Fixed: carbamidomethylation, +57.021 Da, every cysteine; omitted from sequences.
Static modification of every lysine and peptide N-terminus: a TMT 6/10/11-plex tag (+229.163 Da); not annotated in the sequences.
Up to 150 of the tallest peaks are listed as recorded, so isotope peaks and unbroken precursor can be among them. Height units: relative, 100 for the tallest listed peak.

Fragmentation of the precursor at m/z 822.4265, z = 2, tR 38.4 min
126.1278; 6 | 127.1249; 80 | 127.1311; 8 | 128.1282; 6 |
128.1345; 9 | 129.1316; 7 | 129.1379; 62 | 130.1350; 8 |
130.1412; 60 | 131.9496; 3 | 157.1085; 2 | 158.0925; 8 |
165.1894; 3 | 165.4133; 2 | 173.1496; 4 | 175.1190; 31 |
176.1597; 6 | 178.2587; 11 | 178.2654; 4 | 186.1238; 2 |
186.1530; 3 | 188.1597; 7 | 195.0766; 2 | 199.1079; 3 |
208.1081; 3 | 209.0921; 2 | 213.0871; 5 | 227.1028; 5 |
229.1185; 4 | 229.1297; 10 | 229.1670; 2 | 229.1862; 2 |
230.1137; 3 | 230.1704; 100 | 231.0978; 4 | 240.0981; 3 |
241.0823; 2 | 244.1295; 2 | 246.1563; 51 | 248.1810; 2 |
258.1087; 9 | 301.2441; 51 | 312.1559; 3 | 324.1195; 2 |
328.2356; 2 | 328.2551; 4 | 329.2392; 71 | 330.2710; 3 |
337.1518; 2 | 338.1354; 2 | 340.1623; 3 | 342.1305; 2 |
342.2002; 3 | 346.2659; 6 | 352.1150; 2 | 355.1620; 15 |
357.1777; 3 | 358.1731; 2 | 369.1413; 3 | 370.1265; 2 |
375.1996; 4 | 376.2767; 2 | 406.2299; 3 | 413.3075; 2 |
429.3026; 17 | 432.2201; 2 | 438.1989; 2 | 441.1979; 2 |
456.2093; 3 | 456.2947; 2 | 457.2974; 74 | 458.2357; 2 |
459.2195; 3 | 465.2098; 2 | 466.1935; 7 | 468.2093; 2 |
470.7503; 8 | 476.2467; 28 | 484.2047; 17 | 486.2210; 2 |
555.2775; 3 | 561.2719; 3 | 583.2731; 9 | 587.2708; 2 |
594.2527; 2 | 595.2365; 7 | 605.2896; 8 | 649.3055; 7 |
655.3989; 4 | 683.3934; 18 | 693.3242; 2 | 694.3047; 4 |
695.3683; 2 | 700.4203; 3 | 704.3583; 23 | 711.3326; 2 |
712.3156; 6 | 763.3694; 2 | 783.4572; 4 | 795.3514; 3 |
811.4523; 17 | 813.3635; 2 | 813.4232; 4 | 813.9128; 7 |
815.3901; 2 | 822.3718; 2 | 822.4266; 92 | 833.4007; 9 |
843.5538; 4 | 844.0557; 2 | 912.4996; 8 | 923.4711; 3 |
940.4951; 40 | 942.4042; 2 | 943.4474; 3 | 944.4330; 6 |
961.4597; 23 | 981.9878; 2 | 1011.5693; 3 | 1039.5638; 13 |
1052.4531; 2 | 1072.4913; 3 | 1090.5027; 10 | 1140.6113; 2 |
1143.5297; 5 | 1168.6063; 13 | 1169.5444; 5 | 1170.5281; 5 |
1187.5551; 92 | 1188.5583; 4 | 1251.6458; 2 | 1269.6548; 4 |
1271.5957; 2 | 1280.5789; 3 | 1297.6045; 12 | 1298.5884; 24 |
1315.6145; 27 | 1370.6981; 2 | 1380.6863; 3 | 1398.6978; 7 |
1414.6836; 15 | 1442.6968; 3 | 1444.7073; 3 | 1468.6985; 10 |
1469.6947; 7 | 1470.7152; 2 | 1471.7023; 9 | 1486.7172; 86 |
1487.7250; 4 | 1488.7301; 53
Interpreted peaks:
175.12  y1 +R
246.16  y2 +A
375.20  y3 +E
476.25  y4 +T
605.29  y5 +E
704.36  y6 +V
833.40  y7 +E
961.46  y8 +Q
1090.50  y9 +E
1187.56  y10 +P
1315.61  y11 +Q
329.24  b1 +V
457.30  b2 +Q
683.39  b4 +PE
811.45  b5 +Q
940.50  b6 +E
1039.56  b7 +V
1168.61  b8 +E
1269.65  b9 +T
1398.70  b10 +E
157.11  y1-H2O
158.09  y1-NH3
229.13  y2-NH3
358.17  y3-NH3
458.24  y4-H2O
459.22  y4-NH3
815.39  y7-H2O
943.45  y8-H2O
944.43  y8-NH3
1072.49  y9-H2O
1169.54  y10-H2O
1170.53  y10-NH3
1297.60  y11-H2O
1298.59  y11-NH3
649.31  y11-H2O^2
923.47  b6-NH3
1251.65  b9-H2O
1380.69  b10-H2O
301.24  a1
429.30  a2
655.40  a4
783.46  a5
912.50  a6
1011.57  a7
1140.61  a8
1370.70  a10
813.42  precursor-H2O^2
813.91  precursor-NH3^2
822.43  precursor^2
199.11  int(PE-CO)
209.09  int(PE-H2O)
213.09  int(ET-H2O)
227.10  int(PE)
229.12  int(EV)
230.11  int(EQ-CO)
231.10  int(ET)
240.10  int(EQ-H2O)
258.11  int(EQ)
337.15  int(QPE-H2O)
355.16  int(QPE)
357.18  int(QEV)
484.20  int(PEQE)
486.22  int(EQEV)
583.27  int(PEQEV)
712.32  int(PEQEVE)
230.17  tag ion
126.13  reporter ion
127.12  reporter ion
127.13  reporter ion
128.13  reporter ion
128.13  reporter ion
129.13  reporter ion
129.14  reporter ion
130.14  reporter ion
130.14  reporter ion
1188.56  y10 M+1
Likeliest peptide: VQPEQEVETEAR (0.99)
Modifications: only the fixed ones
Molecular formula: C66[13C]4H115N18[15N]O26
Calculated monoisotopic mass: 1642.8365 Da
Precursor mass error: +1.2 ppm
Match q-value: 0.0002
Stretches of unproven order: none

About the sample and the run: The biological material was derived from Cricetulus griseus. Experimental condition: tmt channels: CHO-K1-IgG cells, CHL-YN-IgG cells, lung tissue (triplicates); fraction: 12. Protein cleavage by trypsin. Acquisition details: instrument Orbitrap Fusion Lumos, fragmentation HCD.